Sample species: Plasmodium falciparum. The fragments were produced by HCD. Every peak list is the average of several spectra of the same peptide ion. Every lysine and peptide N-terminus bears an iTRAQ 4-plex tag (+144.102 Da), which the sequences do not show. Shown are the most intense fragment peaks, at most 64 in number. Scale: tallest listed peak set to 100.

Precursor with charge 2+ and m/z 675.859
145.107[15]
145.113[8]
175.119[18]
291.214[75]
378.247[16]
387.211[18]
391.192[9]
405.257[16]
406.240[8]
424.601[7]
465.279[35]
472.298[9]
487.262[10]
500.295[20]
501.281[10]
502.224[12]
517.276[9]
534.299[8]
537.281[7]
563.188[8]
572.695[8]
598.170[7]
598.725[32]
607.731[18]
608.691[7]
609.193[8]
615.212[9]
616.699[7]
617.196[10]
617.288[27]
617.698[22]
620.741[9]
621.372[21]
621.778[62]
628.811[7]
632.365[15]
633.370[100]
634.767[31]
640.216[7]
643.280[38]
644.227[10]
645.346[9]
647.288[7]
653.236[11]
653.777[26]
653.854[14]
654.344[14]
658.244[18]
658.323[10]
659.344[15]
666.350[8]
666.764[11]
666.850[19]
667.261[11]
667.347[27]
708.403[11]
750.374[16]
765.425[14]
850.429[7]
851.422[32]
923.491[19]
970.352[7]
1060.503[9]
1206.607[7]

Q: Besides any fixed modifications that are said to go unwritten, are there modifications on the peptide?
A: No modification to report.

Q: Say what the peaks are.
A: 291.214 (y1 +K) | 406.240 (y2 +D) | 534.299 (y3 +Q) | 750.374 (y5 +SE) | 851.422 (y6 +T) | 387.211 (b2 +NQ) | 500.295 (b3 +I) | 1060.503 (b8) | 517.276 (y3-NH3) | 472.298 (a3) | 666.850 (precursor-H2O++) | 667.347 (precursor-NH3++) | 145.107 (tag ion)

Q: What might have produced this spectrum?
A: NQITSEQDK
Confidence: near certain, 99%